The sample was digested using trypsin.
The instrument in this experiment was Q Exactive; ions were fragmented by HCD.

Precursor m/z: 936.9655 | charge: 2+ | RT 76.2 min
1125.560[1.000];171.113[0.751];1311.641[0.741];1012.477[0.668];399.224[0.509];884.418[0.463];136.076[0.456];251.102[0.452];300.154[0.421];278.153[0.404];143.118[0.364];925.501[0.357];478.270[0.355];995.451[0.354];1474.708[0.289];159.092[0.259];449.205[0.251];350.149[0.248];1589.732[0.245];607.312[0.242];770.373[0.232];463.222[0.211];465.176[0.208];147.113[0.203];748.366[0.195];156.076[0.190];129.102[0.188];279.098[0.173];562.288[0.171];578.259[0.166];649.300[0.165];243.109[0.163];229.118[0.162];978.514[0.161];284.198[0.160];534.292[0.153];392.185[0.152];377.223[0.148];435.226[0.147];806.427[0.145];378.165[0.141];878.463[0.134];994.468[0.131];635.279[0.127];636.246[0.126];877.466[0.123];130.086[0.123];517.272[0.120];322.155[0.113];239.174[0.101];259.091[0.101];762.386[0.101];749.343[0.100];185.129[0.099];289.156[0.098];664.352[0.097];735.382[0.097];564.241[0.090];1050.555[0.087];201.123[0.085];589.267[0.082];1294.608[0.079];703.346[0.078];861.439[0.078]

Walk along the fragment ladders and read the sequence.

The precursor's neutral mass is 1871.916 Da, given m/z 936.9655 and charge 2+.

y series from the C-terminal end, starting value H2O + H+ (19.018):
y1 147.113: +128.095 = K
y2 278.153: +131.040 = M
y3 377.223: +99.070 = V
y4 478.270: +101.047 = T
y5 607.312: +129.042 = E
y6 770.373: +163.061 = Y
y7 884.418: +114.045 = N
y8 1012.477: +128.059 = Q
y9 1125.560: +113.083 = L/I
y10 1311.641: +186.081 = W
y11 1474.708: +163.067 = Y
y12 1589.732: +115.024 = D
What is left from the last y ion to MH+: 283.19 = residues not identified by this step

The b ions, taken from the N-terminus, build up from a proton (1.007):
b2 171.113: +170.106 = a gap consistent with A + V, or G + L/I
b3 284.198: +113.085 = L/I
b4 399.224: +115.026 = D
b5 562.288: +163.064 = Y
b6 748.366: +186.078 = W

Partial sequence: [170.106 Da]LDYWLQNYETVMK. Any L could be I.

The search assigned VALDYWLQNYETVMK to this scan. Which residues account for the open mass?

170.106 Da is VA, whose residues add up to 170.106.
Calculated mass 1871.913 Da; observed 1871.916 Da.

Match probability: 99%
Peak labels:
- y_1-18, 129.102
- y_1-17, 130.086
- imm(Y), 136.076
- a_2, 143.118
- y_1, 147.113
- imm(W), 159.092
- b_2, 171.113
- internal AL, 185.129
- internal TV, 201.123
- internal LD, 229.118
- internal QN, 243.109
- internal DY-28, 251.102
- y_2, 278.153
- internal DY, 279.098
- b_3, 284.198
- internal ALD, 300.154
- internal YW-28, 322.155
- internal YW, 350.149
- y_3, 377.223
- internal LDY, 392.185
- b_4, 399.224
- internal ALDY, 463.222
- internal DYW, 465.176
- y_4, 478.270
- a_5, 534.292
- b_5, 562.288
- internal LDYW, 578.259
- y_5, 607.312
- b_6, 748.366
- y_6, 770.373
- y_7, 884.418
- y_8-18, 994.468
- y_8-17, 995.451
- y_8, 1012.477
- y_9, 1125.560
- y_10-17, 1294.608
- y_10, 1311.641
- y_11, 1474.708
- y_12, 1589.732